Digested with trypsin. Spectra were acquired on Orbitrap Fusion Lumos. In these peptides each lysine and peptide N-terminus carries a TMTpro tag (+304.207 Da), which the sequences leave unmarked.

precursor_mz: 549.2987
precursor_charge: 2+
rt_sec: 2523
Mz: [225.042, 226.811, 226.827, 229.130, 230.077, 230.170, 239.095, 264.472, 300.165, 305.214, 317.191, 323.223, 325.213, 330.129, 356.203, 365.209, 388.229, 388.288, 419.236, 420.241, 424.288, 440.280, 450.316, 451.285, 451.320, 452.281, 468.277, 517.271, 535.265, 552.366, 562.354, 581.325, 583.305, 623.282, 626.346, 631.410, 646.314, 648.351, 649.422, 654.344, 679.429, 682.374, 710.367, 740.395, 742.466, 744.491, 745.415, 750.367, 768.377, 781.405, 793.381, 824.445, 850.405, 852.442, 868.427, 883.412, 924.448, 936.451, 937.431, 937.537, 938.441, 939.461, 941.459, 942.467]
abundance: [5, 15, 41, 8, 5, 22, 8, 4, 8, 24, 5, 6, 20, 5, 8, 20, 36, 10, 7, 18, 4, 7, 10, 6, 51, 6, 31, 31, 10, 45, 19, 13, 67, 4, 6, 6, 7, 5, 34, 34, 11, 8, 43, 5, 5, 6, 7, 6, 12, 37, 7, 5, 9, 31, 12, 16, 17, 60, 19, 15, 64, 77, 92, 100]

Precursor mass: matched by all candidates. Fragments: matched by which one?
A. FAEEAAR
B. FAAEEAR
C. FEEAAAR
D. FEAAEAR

Option C: FEEAAAR. Matching b and y ions: 5 for A, 3 for B, 9 for C and 5 for D.

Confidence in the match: secure, 99%
Matched peaks: {"y2-NH3": 229.13, "y3-NH3": 300.17, "cleaved tag": 305.21, "y3": 317.19, "y4": 388.23, "a1": 424.29, "b1": 452.28, "y5": 517.27, "b2": 581.33, "y6": 646.31, "a3": 682.37, "b3": 710.37, "b4": 781.41, "a5": 824.45, "b5": 852.44}